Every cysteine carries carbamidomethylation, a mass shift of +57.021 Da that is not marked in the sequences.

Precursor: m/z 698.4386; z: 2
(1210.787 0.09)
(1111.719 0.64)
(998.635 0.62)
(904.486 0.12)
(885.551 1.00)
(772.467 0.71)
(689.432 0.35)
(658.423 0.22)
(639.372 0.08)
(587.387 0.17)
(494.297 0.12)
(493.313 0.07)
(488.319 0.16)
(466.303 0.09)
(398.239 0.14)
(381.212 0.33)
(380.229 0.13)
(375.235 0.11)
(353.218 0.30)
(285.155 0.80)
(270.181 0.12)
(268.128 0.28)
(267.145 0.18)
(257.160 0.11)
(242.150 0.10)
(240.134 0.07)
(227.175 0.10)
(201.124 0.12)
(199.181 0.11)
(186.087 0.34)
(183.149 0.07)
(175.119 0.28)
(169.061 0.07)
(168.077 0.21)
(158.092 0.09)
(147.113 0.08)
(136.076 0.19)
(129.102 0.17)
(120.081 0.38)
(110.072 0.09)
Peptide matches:
1. QGVLLLNAVLTVR 0.99
Mass error: +1.2 ppm
Protein match: Uracil-DNA glycosylase (UNG, P13051)
Organism: Homo sapiens
Measured neutral mass: 1394.863 Da
Fragment ions: {"y1": 175.119, "y3": 375.235, "y4": 488.319, "y5": 587.387, "y6": 658.423, "y7": 772.467, "y8": 885.551, "y9": 998.635, "y10": 1111.719, "y11": 1210.787, "b2": 186.087, "b3": 285.155, "b4": 398.239, "b2-18": 168.077, "b2-17": 169.061, "b3-18": 267.145, "b3-17": 268.128, "b4-18": 380.229, "b4-17": 381.212, "b5-18": 493.313, "b5-17": 494.297, "a2": 158.092, "a3": 257.160, "prec-18^2+": 689.432, "int(LL-28)": 199.181, "int(TV)": 201.124, "int(LL)": 227.175, "int(GVL)": 270.181}

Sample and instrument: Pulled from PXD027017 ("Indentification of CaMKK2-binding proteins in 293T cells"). The biological material was derived from Homo sapiens. Flag immunoprecipitation from 293T cells overexpressing Flag-EV or Flag-CaMKK2; SDS-PAGE separation, in-gel digestion, peptide extraction; LC-MS/MS on Q Exactive; Proteome Discoverer 2.1. Sample conditions: strain: HEK293T; material: cells; genotype: overexpression of Flag-CaMKK2; treatment: pull-down with bait Flag-CaMKK2; extract: anti-Flag immunoprecipitate. Digestion enzyme: trypsin. Acquisition details: instrument Q Exactive, fragmentation HCD.